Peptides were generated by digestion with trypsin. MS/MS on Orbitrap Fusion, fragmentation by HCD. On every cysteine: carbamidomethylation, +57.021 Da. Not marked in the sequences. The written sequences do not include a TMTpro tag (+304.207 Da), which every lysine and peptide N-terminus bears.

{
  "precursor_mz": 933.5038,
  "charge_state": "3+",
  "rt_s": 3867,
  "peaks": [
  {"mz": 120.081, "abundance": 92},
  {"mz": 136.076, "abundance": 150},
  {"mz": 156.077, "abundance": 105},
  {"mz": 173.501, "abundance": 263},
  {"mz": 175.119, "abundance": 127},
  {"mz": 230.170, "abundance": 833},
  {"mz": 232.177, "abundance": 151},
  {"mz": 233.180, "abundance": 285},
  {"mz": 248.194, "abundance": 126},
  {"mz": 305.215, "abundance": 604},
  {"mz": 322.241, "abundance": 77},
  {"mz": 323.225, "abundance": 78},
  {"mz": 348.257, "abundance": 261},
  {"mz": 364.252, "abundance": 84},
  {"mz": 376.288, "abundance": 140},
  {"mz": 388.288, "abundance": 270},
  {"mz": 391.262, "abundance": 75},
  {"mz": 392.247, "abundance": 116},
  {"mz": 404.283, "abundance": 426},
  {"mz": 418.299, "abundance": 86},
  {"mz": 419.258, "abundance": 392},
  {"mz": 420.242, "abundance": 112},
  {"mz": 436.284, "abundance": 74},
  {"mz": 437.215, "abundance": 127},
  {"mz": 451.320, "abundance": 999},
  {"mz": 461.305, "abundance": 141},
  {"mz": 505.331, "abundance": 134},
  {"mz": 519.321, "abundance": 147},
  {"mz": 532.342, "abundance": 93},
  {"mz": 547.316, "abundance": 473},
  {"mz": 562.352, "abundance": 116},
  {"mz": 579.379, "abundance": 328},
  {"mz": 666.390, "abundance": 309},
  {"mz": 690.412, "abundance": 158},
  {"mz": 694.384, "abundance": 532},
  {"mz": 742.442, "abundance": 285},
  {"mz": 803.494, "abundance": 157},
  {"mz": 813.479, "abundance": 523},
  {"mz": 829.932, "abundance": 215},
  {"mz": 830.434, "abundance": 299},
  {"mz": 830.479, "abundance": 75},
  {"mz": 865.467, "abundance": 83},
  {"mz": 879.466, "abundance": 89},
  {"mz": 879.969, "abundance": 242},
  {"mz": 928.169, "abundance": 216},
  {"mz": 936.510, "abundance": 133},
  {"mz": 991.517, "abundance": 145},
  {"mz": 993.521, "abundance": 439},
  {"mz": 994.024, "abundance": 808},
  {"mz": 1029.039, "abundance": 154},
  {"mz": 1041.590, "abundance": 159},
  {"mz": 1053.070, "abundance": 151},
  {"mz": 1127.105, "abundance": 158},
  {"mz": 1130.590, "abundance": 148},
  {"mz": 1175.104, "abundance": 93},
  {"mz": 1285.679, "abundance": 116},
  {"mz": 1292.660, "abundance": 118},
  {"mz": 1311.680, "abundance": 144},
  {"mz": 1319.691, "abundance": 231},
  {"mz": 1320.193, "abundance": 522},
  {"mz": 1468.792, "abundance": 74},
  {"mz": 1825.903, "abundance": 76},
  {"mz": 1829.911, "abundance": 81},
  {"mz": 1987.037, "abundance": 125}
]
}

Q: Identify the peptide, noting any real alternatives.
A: {"NQFPAERPTAQNVLDAYQK": "almost certain"}

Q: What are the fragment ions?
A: imm. F 120.081, imm. Y 136.076, intact tag 305.215, a1+ 391.262, b1+ 419.258, y1+ 451.320, a2+ 519.321, b2+ 547.316, y2-NH3+ 562.352, y2+ 579.379, a3+ 666.390, b3+ 694.384, y3+ 742.442, y4+ 813.479, b12++ 829.932, b12++ M+1 830.434, b13++ 879.466, b6+ 991.517, b15++ 993.521, b15++ M+1 994.024, b16++ 1029.039, y6+ 1041.590, y16++ 1053.070, b7-NH3+ 1130.590

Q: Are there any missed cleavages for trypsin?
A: There are none.

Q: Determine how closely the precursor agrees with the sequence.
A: With a calculated m/z of 933.5076, the error comes to -4.0 ppm.

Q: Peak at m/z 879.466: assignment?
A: mz=879.466; ion=b13++; description=the first 13 residues (NQFPAERPTAQNV), charge 2+